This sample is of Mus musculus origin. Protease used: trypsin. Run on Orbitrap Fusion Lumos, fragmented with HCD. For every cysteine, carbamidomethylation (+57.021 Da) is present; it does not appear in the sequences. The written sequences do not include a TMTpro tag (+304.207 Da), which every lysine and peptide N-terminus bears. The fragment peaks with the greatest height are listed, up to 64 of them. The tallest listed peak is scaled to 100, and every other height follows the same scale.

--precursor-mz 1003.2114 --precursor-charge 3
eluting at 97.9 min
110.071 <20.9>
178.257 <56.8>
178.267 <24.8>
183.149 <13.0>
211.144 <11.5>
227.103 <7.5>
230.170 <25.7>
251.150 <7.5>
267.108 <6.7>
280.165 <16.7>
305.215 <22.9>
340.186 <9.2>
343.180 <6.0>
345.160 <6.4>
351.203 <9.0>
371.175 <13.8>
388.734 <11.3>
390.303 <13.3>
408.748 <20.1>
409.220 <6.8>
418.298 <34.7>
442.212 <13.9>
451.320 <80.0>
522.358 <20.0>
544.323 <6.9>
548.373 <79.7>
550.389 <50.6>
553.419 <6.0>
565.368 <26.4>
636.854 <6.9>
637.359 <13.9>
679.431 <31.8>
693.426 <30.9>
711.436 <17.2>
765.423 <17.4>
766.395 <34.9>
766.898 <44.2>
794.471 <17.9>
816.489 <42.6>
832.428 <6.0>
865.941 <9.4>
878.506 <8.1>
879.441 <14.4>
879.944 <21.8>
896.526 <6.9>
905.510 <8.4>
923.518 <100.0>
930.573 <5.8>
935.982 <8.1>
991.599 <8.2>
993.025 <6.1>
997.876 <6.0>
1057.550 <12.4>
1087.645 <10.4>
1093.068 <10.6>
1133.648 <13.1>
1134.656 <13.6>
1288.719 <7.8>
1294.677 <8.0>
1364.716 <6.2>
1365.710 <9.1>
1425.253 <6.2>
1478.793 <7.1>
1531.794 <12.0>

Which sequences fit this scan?
LFQTEPLCAIQDAEGTIHEVK, probability 99%

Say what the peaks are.
923.52 [b5] | 451.32 [y1] | 550.39 [y2] | 816.49 [y4] | 418.30 [b1] | 679.43 [y3] | 693.43 [b3] | 565.37 [b2] | 305.22 [intact tag] | 110.07 [immonium H] | 408.75 [y4++] | 794.47 [b4] | 442.21 [int(PLCA)] | 371.18 [int(PLC)] | 1134.66 [b7 13C] | 390.30 [a1] | 1133.65 [b7] | 183.15 [int(PL-CO)] | 211.14 [int(PL)] | 1087.65 [y7] | 340.19 [int(EPL)] | 1365.71 [b9 13C] | 905.51 [b5-H2O] | 251.15 [int(IH)] | 227.10 [int(EP)] | 544.32 [y7++] | 409.22 [int(GTIH)] | 267.11 [int(HE)] | 345.16 [int(LCA)] | 1364.72 [b9]